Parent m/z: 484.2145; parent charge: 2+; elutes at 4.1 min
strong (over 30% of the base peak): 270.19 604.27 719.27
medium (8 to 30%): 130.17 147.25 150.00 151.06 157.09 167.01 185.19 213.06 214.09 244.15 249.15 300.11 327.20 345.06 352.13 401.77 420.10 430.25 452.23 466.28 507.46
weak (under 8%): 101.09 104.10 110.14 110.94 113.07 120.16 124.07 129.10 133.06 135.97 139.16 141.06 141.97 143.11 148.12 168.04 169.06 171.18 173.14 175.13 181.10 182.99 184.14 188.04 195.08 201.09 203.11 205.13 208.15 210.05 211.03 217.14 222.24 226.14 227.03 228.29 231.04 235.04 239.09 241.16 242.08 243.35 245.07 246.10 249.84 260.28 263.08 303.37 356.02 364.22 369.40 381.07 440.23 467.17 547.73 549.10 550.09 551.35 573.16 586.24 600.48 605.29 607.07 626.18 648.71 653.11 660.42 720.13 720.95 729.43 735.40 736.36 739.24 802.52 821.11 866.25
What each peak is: 147.25 -> y1 +K; 260.28 -> y2 +L; 420.10 -> y3 +C(cam); 507.46 -> y4 +S; 604.27 -> y5 +P; 719.27 -> y6 +D; 249.15 -> b2 +TM(ox); 364.22 -> b3 +D; 129.10 -> y1-H2O; 130.17 -> y1-NH3; 586.24 -> y5-H2O; 231.04 -> b2-H2O; 605.29 -> y5 iso1; 720.13 -> y6 iso1
First choice: TM(ox)DPSC(cam)LK
Est. probability: 0.99
PTMs: oxidation on M2 and carbamidomethylation on C6
Theoretical neutral mass: 966.4151 Da
Explained intensity: 31%
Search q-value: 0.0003

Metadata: The protein sample was treated with trypsin for digestion. The instrument was Orbitrap Fusion Lumos. MS2 resolution: low (0.5 m/z tolerance).